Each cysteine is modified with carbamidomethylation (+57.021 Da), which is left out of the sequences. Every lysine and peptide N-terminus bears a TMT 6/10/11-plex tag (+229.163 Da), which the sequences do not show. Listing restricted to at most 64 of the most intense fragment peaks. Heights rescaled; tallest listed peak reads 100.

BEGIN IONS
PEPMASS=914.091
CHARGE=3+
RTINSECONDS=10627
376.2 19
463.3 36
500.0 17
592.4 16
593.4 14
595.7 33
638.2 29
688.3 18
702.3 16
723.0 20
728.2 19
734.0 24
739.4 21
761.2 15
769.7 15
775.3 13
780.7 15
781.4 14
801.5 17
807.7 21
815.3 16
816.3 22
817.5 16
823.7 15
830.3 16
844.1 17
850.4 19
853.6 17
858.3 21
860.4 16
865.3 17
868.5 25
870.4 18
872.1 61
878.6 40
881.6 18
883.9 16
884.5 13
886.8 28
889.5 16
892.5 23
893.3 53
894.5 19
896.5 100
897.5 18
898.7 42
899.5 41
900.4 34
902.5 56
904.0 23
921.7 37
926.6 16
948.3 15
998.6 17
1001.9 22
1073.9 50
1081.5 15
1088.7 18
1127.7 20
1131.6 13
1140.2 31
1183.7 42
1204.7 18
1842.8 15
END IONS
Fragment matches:
376.2  y1
463.3  y2
500.0  y6++
592.4  y3
734.0  b10++
739.4  y4
807.7  b11++
850.4  y11++
872.1  b12++
881.6  y5-H2O
921.7  b13++
926.6  b6
998.6  y6
1001.9  b14++
1073.9  y15++
1127.7  y7
1204.7  b8
Candidates, best first:
1. FAFTTEDYDM[Oxidation]FEVCFESK, probability 99%
Modified residues: oxidation on M10
Chemical formula: C119[13C]8H180N22[15N]2O39S2
Calculated monoisotopic mass: 2739.2490 Da
Bond coverage: 12 of 17
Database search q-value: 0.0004
Organism: Mus musculus
Measured neutral mass: 2739.251 Da

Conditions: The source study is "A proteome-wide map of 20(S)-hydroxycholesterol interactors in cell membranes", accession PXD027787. The sample material stems from Mus musculus. Enzyme used for proteolysis: trypsin. The peptide ions were fragmented by CID. Expect fragment mass errors of up to 0.5 m/z.